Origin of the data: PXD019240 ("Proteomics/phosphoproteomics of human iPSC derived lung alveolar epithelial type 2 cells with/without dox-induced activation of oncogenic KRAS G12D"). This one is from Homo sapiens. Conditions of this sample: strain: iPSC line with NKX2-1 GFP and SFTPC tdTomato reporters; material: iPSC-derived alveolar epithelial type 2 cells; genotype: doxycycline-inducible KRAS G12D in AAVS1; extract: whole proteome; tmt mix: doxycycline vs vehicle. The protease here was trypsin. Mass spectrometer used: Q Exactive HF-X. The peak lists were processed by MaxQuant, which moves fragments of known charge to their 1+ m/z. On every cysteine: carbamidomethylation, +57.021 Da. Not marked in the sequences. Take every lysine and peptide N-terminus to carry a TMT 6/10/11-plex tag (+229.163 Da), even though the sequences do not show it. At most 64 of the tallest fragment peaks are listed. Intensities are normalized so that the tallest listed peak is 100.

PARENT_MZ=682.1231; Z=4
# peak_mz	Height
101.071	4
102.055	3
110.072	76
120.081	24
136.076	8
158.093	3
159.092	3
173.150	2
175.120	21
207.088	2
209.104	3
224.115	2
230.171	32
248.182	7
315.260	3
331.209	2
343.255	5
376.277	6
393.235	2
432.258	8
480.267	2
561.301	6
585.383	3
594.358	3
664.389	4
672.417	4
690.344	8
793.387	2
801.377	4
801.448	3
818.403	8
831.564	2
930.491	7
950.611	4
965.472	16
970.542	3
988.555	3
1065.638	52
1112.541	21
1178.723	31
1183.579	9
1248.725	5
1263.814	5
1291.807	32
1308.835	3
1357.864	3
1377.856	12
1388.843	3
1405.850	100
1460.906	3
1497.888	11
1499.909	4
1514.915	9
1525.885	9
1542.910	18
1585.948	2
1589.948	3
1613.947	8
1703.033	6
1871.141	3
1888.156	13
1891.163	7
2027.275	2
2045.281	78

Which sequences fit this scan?
YSIKDLLNHAFFQEETGVR
Posterior probability: 99%

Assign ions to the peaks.
101.07 -> imm Q, 102.06 -> imm E, 110.07 -> imm H, 120.08 -> imm F, 136.08 -> imm Y, 158.09 -> y1-NH3, 175.12 -> y1, 209.10 -> int(HA), 230.17 -> tag ion, 331.21 -> y3, 393.24 -> b1, 432.26 -> y4, 480.27 -> b2, 561.30 -> y5, 690.34 -> y6, 801.38 -> y7-NH3, 818.40 -> y7, 950.61 -> b4, 965.47 -> y8, 1065.64 -> b5, 1112.54 -> y9, 1178.72 -> b6, 1183.58 -> y10, 1263.81 -> a7, 1291.81 -> b7, 1377.86 -> a8, 1405.85 -> b8, 1514.92 -> a9, 1525.89 -> b9-NH3, 1542.91 -> b9, 1585.95 -> a10, 1613.95 -> b10

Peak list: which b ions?
b1, b2, b4, b5, b6, b7, b8, b9 and b10.

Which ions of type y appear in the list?
y1, y3, y4, y5, y6, y7, y8, y9 and y10.

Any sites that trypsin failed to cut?
Count: 1. Location: after K4.